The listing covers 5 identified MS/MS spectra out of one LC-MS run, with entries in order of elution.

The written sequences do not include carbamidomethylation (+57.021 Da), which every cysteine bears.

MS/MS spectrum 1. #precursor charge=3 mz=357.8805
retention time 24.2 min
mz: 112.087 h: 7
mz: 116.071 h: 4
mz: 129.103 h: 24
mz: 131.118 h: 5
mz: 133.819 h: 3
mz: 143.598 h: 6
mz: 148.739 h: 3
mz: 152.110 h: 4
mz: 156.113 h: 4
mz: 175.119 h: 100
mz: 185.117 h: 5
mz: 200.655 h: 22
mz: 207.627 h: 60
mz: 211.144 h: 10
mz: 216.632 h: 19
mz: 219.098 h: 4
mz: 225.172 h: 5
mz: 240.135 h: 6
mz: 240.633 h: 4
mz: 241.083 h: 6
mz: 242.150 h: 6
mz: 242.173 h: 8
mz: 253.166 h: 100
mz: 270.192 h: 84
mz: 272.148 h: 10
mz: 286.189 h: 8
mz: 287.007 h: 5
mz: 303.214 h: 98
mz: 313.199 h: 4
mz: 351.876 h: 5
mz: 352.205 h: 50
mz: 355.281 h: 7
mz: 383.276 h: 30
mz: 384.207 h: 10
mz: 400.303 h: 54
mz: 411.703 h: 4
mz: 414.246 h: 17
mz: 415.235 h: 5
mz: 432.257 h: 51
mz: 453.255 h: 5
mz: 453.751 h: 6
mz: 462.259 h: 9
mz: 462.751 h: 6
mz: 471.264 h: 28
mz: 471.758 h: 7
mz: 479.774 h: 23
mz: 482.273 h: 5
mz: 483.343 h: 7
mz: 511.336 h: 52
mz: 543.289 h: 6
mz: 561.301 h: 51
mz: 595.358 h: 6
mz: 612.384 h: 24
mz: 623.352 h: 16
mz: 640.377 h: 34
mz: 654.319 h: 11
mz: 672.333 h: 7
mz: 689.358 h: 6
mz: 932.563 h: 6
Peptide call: LRLQEEKR
Reliability: 99%
Runners-up: none in contention
Cleavages seen: 7 of 7
Organism: Homo sapiens
Measured neutral mass: 1070.620 Da
Annotated peaks:
- b2-NH3, 253.166
- y1, 175.119
- y2, 303.214
- b2, 270.192
- y3-H2O++, 207.627
- b4, 511.336
- y4, 561.301
- y3, 432.257
- precursor-NH3+++, 352.205
- b5, 640.377
- b3, 383.276
- y7-NH3++, 471.264
- a5, 612.384
- y7++, 479.774
- y3++, 216.632
- y3-H2O, 414.246
- b5-NH3, 623.352
- y4-H2O++, 272.148
- y2-NH3, 286.189
- immonium R-NH3, 112.087
- a4, 483.343
- y5-NH3, 672.333
- a3, 355.281
- y2-NH3++, 143.598
- int(LQ), 242.150
- y4-H2O, 543.289
- y5, 689.358
- precursor-H2O+++, 351.876
- y2++, 152.110

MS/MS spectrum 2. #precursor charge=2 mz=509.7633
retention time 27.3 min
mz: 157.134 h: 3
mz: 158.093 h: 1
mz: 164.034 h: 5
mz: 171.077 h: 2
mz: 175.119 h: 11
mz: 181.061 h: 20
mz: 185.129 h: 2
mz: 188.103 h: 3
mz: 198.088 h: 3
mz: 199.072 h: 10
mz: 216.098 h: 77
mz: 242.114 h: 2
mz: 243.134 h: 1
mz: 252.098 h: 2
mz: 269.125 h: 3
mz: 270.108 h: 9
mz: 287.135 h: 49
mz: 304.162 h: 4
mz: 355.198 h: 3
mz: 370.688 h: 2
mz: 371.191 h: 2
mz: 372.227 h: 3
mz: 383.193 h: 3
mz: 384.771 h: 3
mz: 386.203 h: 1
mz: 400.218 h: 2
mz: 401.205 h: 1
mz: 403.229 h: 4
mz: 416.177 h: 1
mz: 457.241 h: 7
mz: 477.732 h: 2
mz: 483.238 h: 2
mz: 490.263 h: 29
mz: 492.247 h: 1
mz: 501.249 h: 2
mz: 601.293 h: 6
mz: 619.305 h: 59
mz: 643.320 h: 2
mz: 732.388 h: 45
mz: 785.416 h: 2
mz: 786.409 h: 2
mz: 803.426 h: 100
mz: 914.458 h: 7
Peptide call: SQAIESVER
Reliability: 99%
Runners-up: none in contention
Cleavages seen: 7 of 8
Organism: Homo sapiens
Measured neutral mass: 1017.512 Da
Annotated peaks:
- y7, 803.426
- b2, 216.098
- y5, 619.305
- b3, 287.135
- y6, 732.388
- y4, 490.263
- y1, 175.119
- b2-NH3, 199.072
- b3-NH3, 270.108
- y8-H2O++, 457.241
- y8-NH3, 914.458
- y5-H2O, 601.293
- y3, 403.229
- y2, 304.162
- a4, 372.227
- int(AI-CO), 157.134
- a2, 188.103
- b2-H2O, 198.088
- b3-H2O, 269.125
- b4-NH3, 383.193
- int(AI), 185.129
- y7-H2O, 785.416
- b4, 400.218
- precursor-NH3++, 501.249
- y1-NH3, 158.093
- int(IE), 243.134
- y3-NH3, 386.203
- int(AIES), 401.205

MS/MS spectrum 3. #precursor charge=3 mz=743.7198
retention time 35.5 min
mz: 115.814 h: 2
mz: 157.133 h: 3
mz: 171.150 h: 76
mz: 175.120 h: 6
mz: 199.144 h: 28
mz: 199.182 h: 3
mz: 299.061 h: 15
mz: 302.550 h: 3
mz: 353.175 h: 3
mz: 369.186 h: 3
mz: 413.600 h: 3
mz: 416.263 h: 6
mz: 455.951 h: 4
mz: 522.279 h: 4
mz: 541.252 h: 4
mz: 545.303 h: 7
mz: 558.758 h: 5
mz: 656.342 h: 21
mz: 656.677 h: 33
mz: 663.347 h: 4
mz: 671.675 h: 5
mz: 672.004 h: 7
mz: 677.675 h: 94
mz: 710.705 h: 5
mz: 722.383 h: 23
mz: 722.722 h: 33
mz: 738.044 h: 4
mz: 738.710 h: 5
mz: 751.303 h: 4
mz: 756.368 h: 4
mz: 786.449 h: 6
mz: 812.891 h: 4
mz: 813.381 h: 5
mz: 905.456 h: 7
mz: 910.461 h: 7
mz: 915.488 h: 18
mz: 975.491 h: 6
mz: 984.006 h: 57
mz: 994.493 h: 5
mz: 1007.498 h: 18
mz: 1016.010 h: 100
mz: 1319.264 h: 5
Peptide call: VVPDRWKGM(+15.99)TQEQLEQIR
Reliability: 90%
Runners-up: none in contention
Cleavages seen: 7 of 17
Organism: Homo sapiens
Measured neutral mass: 2228.138 Da
Annotated peaks:
- y16++, 1016.010
- y16+++, 677.675
- a2, 171.150
- y16-CH4SO++, 984.006
- b2, 199.144
- y7, 915.488
- y16-NH3++, 1007.498
- y4, 545.303
- y6, 786.449
- y1, 175.120
- y3, 416.263
- precursor-NH3+++, 738.044
- y8++, 522.279
- int(PDR), 369.186

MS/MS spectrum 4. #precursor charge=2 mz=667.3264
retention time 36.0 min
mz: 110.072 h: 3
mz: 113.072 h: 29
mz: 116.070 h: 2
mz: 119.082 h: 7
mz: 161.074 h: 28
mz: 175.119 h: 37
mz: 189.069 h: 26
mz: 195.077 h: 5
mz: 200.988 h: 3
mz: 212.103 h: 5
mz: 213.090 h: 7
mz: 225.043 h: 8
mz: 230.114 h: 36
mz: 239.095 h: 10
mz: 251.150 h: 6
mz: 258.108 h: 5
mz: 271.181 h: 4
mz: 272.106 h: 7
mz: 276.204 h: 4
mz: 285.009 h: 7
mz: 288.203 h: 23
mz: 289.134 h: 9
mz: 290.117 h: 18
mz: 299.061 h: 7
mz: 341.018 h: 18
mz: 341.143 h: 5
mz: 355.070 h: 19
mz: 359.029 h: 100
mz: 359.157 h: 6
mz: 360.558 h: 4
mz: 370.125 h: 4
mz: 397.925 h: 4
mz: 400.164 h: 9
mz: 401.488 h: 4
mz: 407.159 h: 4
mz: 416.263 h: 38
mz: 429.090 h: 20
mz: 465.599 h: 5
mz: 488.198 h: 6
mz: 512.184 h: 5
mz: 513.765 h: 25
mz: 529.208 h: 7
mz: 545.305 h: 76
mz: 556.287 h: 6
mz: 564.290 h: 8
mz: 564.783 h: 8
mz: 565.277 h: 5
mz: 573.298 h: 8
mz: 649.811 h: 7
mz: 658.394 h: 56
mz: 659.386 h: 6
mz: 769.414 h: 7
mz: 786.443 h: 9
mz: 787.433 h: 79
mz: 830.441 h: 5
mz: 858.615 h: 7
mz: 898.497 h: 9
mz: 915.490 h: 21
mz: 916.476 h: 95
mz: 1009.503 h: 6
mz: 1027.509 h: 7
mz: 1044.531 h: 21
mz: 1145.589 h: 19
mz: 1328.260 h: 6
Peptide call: GMTQEQ(+0.98)LEQIR
Reliability: 99%
Runners-up: none in contention
Cleavages seen: 9 of 10
Organism: Homo sapiens
Measured neutral mass: 1332.638 Da
Annotated peaks:
- y7, 916.476
- y6, 787.433
- y4, 545.305
- y5, 658.394
- y3, 416.263
- y1, 175.119
- int(TQ), 230.114
- a2, 161.074
- b2, 189.069
- y8-H2O++, 513.765
- y2, 288.203
- y8, 1044.531
- y9, 1145.589
- b3, 290.117
- b4-H2O, 400.164
- y9++, 573.298
- y9-NH3++, 564.783
- y9-H2O++, 564.290
- b5-H2O, 529.208
- b3-H2O, 272.106
- y6-H2O, 769.414
- y8-NH3, 1027.509
- int(TQE), 359.157
- int(TQEQ(+0.98)), 488.198
- int(TQ-H2O), 212.103
- int(QE), 258.108
- y2-NH3, 271.181

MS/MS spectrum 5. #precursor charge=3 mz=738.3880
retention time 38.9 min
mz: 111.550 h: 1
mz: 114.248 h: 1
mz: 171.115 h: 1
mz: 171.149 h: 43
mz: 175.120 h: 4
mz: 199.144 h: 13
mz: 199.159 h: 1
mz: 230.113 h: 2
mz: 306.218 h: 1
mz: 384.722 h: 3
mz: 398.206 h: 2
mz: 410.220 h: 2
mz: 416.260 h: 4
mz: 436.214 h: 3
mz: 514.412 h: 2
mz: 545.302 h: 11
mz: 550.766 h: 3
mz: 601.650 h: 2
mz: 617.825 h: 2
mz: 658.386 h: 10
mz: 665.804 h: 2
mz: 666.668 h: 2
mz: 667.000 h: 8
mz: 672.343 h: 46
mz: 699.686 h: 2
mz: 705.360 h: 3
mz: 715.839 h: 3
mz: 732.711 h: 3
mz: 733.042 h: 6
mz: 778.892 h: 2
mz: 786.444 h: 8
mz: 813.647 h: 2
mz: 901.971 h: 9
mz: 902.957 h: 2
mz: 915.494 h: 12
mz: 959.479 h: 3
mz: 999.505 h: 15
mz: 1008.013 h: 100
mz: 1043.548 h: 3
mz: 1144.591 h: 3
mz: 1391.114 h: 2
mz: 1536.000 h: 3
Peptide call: VVPDRWKGMTQEQLEQIR
Reliability: 99%
Runners-up: none in contention
Cleavages seen: 11 of 17
Organism: Homo sapiens
Measured neutral mass: 2212.142 Da
Annotated peaks:
- y16++, 1008.013
- y16+++, 672.343
- a2, 171.149
- y16-NH3++, 999.505
- b2, 199.144
- y7, 915.494
- y4, 545.302
- y5, 658.386
- y14++, 901.971
- y6, 786.444
- precursor-NH3+++ isotope, 733.042
- y1, 175.120
- y3, 416.260
- b12-H2O++, 705.360
- y9, 1144.591
- precursor-NH3+++, 732.711
- y8, 1043.548
- y6-H2O++, 384.722
- y15++, 959.479
- int(TQ), 230.113

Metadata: Sample: Homo sapiens. Cleavage enzyme: trypsin. How were the ions fragmented? By HCD.